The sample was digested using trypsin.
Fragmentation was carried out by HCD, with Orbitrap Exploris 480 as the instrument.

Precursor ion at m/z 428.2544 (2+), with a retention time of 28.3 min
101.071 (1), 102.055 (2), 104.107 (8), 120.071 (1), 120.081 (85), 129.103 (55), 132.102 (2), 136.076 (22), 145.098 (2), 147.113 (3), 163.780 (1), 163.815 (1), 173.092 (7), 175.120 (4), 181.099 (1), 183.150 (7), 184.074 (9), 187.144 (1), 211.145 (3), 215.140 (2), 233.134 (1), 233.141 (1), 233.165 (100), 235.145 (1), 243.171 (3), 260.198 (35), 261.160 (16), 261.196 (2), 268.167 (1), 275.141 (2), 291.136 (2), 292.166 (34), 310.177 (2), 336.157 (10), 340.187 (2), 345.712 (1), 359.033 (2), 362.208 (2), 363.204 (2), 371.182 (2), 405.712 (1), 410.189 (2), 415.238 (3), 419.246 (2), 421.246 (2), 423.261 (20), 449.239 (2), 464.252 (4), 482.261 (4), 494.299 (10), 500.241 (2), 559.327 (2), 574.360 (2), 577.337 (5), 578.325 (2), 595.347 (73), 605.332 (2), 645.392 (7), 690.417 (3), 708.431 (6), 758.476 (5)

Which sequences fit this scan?
FLTAYLK
Posterior probability: 99%
Other candidates: none

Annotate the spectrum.
- 120.081: immonium F
- 129.103: y1-H2O
- 136.076: immonium Y
- 145.098: internal-TA-CO
- 147.113: y1
- 173.092: internal-TA
- 187.144: internal-LT-CO
- 215.140: internal-LT
- 233.165: a2
- 243.171: y2-NH3
- 260.198: y2
- 261.160: b2
- 336.157: internal-TAY
- 345.712: y6-H2O++
- 362.208: b3
- 415.238: b4-H2O
- 419.246: precursor-H2O++
- 423.261: y3
- 449.239: internal-LTAY
- 494.299: y4
- 577.337: y5-H2O
- 578.325: y5-NH3
- 595.347: y5
- 690.417: y6-H2O
- 708.431: y6